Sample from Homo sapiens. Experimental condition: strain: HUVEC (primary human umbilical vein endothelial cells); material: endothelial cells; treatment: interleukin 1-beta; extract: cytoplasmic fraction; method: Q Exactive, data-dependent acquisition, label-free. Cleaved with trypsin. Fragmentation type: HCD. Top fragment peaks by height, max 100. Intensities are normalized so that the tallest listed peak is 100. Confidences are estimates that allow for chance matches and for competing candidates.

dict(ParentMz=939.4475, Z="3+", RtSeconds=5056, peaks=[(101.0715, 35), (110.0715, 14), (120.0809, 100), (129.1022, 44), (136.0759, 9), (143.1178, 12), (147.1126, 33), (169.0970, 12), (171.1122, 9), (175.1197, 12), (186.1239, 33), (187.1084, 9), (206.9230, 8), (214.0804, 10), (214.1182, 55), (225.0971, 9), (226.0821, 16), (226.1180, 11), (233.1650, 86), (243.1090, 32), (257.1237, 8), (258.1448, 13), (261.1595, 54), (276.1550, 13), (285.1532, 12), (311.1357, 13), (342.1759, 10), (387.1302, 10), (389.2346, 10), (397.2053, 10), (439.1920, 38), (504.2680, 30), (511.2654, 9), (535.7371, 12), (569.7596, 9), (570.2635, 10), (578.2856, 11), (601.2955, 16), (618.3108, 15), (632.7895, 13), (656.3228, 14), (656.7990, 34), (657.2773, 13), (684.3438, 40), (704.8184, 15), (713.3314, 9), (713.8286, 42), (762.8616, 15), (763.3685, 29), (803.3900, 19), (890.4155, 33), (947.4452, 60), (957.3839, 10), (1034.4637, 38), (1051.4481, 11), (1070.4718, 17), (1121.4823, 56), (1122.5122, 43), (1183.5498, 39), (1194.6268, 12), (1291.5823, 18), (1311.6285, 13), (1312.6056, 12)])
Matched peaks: y1 at 147.1126, y2 at 276.1550, y3 at 389.2346, y4 at 504.2680, y5 at 618.3108, y7 at 803.3900, y8 at 890.4155, y9 at 947.4452, y10 at 1034.4637, b2 at 261.1595, b6 at 684.3438, b9 at 1070.4718, b9^2 at 535.7371, b10 at 1183.5498, b11 at 1311.6285, b11^2 at 656.3228, b12^2 at 713.3314, b13^2 at 762.8616, y1-H2O at 129.1022, y2-H2O at 258.1448, b12-NH3^2 at 704.8184, a2 at 233.1650, internal VA-CO at 143.1178, internal VS-H2O at 169.0970, internal VA at 171.1122, internal NV-CO at 186.1239, internal VS at 187.1084, internal NV at 214.1182, internal QN at 243.1090, internal NVA at 285.1532, internal QNV at 342.1759, internal PEC[+57.0215] at 387.1302, immonium Q at 101.0715, immonium H at 110.0715, immonium F at 120.0809, b12^2 isotope at 713.8286, b13^2 isotope at 763.3685
Candidate peptides:
  LFATNHPEC[+57.0215]LQNVAVSSGSGQNDLEK as its M+1 isotope | uncertain
  LFATNHPEC[+57.0215]LQ[+0.9840]NVAVSSGSGQNDLEK | outside chance
  LFATNHPEC[+57.0215]LQN[+0.9840]VAVSSGSGQNDLEK | outside chance